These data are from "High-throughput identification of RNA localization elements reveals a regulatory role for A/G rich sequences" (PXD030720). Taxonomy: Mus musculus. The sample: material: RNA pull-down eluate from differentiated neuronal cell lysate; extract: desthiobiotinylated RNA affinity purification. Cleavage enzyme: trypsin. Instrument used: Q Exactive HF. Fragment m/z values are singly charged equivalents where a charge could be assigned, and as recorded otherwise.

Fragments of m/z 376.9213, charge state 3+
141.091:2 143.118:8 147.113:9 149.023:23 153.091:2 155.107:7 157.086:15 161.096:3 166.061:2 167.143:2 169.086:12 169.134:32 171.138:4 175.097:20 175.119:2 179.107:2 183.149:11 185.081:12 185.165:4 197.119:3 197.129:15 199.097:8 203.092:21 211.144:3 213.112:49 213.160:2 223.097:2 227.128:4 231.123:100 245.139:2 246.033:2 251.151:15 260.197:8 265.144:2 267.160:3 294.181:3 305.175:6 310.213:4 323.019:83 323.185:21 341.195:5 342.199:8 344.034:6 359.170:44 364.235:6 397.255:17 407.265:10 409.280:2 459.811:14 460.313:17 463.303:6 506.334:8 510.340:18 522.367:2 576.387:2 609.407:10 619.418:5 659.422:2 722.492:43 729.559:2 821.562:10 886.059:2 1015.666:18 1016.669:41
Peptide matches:
1. LPPVLVLHLK: confident
Modified residues: none
Elemental formula: C56H97N13O11
Monoisotopic mass: 1127.7431 Da
Precursor mass error: -0.9 ppm
Backbone bonds with an ion: 9 of 9
Protein match: Ubiquitin carboxyl-terminal hydrolase 10 (Usp10, P52479)
Location: 672-681
Taxon: Mus musculus
Precursor neutral mass: 1127.742 Da
Order not fixed by the main ion series: none
Annotation:
141.091 2 ?
143.118 8 ?
147.113 9 y1+
149.023 23 ?
153.091 2 ?
155.107 7 ?
157.086 15 ?
161.096 3 ?
166.061 2 ?
167.143 2 ?
169.086 12 ?
169.134 32 ?
171.138 4 ?
175.097 20 ?
175.119 2 ?
179.107 2 ?
183.149 11 a2+
185.081 12 ?
185.165 4 ?
197.119 3 ?
197.129 15 ?
199.097 8 ?
203.092 21 ?
211.144 3 b2+
213.112 49 ?
213.160 2 ?
223.097 2 ?
227.128 4 ?
231.123 100 ?
245.139 2 ?
246.033 2 ?
251.151 15 ?
260.197 8 y2+
265.144 2 ?
267.160 3 ?
294.181 3 int PPV
305.175 6 ?
310.213 4 int PVL
323.019 83 ?
323.185 21 ?
341.195 5 ?
342.199 8 ?
344.034 6 ?
359.170 44 ?
364.235 6 int LHL
397.255 17 y3+
407.265 10 b4+
409.280 2 int PVLV
459.811 14 y8++
460.313 17 ?
463.303 6 int LVLH
506.334 8 int PPVLV
510.340 18 y4+
522.367 2 int PVLVL
576.387 2 ?
609.407 10 y5+
619.418 5 b6+
659.422 2 int PVLVLH
722.492 43 y6+
729.559 2 ?
821.562 10 y7+
886.059 2 ?
1015.666 18 y9+
1016.669 41 ?